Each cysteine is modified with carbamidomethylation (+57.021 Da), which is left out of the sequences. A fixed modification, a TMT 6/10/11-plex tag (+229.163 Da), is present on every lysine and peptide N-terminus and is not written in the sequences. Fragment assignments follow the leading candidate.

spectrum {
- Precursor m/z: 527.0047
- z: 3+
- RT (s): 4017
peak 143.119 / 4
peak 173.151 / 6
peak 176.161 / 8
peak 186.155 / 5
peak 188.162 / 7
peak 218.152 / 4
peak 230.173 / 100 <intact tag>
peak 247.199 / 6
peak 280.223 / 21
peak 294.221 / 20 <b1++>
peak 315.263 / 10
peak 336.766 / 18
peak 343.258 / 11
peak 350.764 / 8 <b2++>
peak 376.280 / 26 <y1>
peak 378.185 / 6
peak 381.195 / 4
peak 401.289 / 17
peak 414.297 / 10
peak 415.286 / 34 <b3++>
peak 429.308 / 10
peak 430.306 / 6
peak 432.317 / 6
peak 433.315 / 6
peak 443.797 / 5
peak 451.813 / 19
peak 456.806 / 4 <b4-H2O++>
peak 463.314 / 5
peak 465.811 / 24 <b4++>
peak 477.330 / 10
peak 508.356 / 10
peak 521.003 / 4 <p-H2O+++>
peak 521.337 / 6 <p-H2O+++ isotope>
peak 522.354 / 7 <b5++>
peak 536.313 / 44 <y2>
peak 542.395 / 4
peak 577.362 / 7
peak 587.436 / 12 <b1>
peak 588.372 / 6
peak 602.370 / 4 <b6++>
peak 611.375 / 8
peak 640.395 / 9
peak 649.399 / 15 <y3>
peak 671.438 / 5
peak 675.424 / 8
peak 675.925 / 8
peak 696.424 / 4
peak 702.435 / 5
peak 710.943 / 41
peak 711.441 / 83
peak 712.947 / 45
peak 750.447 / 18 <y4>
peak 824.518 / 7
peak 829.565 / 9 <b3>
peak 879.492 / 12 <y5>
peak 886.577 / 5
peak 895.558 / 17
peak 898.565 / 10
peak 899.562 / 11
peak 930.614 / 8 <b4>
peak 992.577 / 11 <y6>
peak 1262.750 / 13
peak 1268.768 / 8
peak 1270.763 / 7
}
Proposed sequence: KIETICK
Confidence: high
Modifications: only the fixed ones; Monoisotopic mass: 1577.9783 Da; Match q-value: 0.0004; Neutral mass: 1577.992 Da; Stretches of unproven order: none

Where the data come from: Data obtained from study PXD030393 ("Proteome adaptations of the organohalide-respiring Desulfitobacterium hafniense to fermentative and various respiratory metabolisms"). The sample was taken from Desulfitobacterium hafniense DCB-2. Sample details: strain: DCB-2; material: cells; extract: OFF-Gel peptide fraction; fraction: 12. Peptides were produced with trypsin as the protease. Instrument: Orbitrap Fusion Lumos; fragmentation: HCD.